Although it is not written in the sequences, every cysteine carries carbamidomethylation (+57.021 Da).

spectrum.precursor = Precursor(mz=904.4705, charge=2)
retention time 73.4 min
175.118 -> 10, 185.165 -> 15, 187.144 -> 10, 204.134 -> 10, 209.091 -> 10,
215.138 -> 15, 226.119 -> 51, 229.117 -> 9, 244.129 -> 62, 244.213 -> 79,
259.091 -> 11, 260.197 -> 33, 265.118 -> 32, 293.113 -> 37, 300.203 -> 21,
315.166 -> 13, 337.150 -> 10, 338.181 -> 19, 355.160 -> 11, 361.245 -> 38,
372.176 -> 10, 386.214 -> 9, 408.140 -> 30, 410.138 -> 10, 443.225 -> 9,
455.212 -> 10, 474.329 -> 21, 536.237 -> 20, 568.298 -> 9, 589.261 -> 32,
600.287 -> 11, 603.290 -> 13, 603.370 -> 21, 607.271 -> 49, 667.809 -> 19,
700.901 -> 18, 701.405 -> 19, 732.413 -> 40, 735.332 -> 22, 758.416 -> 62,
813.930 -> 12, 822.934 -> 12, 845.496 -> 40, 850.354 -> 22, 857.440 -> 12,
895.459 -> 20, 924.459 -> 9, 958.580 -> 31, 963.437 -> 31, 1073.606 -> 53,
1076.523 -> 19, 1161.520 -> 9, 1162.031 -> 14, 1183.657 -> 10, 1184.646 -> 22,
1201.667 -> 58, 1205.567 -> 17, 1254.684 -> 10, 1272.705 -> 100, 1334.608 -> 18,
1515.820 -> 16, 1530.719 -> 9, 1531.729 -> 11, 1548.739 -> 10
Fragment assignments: [(187.144, "int(LT-CO)"), (215.138, "int(LT)"), (229.117, "int(DI)"), (244.129, "int(DK)"), (259.091, "int(EE)"), (260.197, "y2"), (265.118, "a2"), (293.113, "b2"), (315.166, "int(DKA)"), (361.245, "y3"), (372.176, "int(IEE)"), (408.140, "b3"), (443.225, "int(DKAQ)"), (474.329, "y4"), (536.237, "b4"), (589.261, "b5-H2O"), (603.290, "b10^2+"), (603.370, "y5"), (607.271, "b5"), (667.809, "b11^2+"), (700.901, "y12^2+"), (701.405, "y12^2+ 13C"), (732.413, "y6"), (735.332, "b6"), (758.416, "y13^2+"), (813.930, "y14-H2O^2+"), (822.934, "y14^2+"), (845.496, "y7"), (850.354, "b7"), (895.459, "parent-H2O^2+"), (958.580, "y8"), (963.437, "b8"), (1073.606, "y9"), (1076.523, "b9"), (1183.657, "y10-H2O"), (1184.646, "y10-NH3"), (1201.667, "y10"), (1205.567, "b10"), (1254.684, "y11-H2O"), (1272.705, "y11"), (1334.608, "b11"), (1515.820, "y13"), (1530.719, "b13-H2O"), (1531.729, "b13-NH3"), (1548.739, "b13")]
Possible sequences:
1) YEDKAQDIIEELTIK	near certain, 99%
Modified residues: none
Chemical formula: C80H130N18O29
Bond coverage: 13 of 14

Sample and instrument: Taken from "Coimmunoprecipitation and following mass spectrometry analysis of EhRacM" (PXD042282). This sample is of Entamoeba histolytica HM-1:IMSS origin. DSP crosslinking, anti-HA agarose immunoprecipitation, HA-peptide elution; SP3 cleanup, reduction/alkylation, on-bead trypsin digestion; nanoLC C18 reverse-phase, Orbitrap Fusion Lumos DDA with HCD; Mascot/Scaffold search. Conditions of this sample: strain: HM-1:IMSS; material: trophozoites; genotype: HA-EhRacM overexpression; treatment: DSP crosslinking; medium: BIS medium; extract: anti-HA co-immunoprecipitation eluate. The proteins underwent trypsin digestion. Which instrument? Orbitrap Fusion Lumos.